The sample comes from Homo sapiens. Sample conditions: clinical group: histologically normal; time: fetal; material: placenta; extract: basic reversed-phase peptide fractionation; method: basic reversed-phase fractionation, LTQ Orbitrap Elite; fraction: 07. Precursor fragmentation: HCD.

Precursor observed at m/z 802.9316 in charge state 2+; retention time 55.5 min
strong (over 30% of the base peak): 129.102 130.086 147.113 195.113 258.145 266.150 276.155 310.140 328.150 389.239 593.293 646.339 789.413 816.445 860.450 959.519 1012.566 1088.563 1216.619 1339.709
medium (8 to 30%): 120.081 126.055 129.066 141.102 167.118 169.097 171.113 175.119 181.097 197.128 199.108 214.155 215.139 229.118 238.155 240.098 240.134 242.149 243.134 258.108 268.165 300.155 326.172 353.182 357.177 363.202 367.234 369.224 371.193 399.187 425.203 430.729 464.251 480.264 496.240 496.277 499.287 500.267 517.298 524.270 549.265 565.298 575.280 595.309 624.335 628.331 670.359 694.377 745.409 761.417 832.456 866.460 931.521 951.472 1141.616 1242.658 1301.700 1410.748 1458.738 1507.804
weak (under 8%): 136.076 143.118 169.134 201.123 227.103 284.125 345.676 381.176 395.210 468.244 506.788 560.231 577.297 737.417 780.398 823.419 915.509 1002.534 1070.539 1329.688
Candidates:
  PPAPTEPVAVEQLEK (99%)
Modifications: none; Formula: C72H117N17O24; Precursor error: +1.8 ppm; Matched intensity: 87%; Bonds covered: 14 of 14; From protein: Nitric oxide synthase 3 (NOS3, P29474); Position in protein: 820-834; Taxon: Homo sapiens; Measured neutral mass: 1603.849 Da
Matched peaks: 129.102 -> y1-H2O; 130.086 -> y1-NH3; 141.102 -> int(PA-CO); 143.118 -> int(VA-CO); 147.113 -> y1; 167.118 -> a2; 169.097 -> int(PA); 169.134 -> int(PV-CO); 171.113 -> int(VA); 181.097 -> int(PT-H2O); 195.113 -> b2; 197.128 -> int(PV); 199.108 -> int(PT); 201.123 -> int(VE-CO); 214.155 -> int(QL-CO); 215.139 -> int(LE-CO); 227.103 -> int(EP); 229.118 -> int(VE); 238.155 -> a3; 240.098 -> int(EQ-H2O); 242.149 -> int(QL); 243.134 -> int(LE); 258.108 -> int(EQ); 258.145 -> y2-H2O; 266.150 -> b3; 268.165 -> int(PVA); 276.155 -> y2; 300.155 -> int(AVE); 310.140 -> int(PTE-H2O); 326.172 -> int(EPV); 328.150 -> int(PTE); 353.182 -> int(EQL-H2O); 357.177 -> int(VEQ); 363.202 -> b4; 367.234 -> int(PVAV); 371.193 -> int(EQL); 389.239 -> y3; 399.187 -> int(APTE); 425.203 -> int(PTEP); 464.251 -> b5; 496.240 -> int(PAPTE); 496.277 -> int(PVAVE); 499.287 -> y4-H2O; 500.267 -> y4-NH3; 506.788 -> y9²⁺; 517.298 -> y4; 524.270 -> int(PTEPV); 565.298 -> a6; 575.280 -> b6-H2O; 593.293 -> b6; 595.309 -> int(PTEPVA); 624.335 -> int(PVAVEQ); 628.331 -> y5-H2O; 646.339 -> y5; 670.359 -> y12²⁺; 745.409 -> y6; 761.417 -> a8; 789.413 -> b8; 816.445 -> y7; 832.456 -> a9; 860.450 -> b9; 915.509 -> y8; 931.521 -> a10; 959.519 -> b10; 1012.566 -> y9; 1088.563 -> b11; 1141.616 -> y10; 1216.619 -> b12; 1242.658 -> y11; 1339.709 -> y12; 1410.748 -> y13; 1458.738 -> b14; 1507.804 -> y14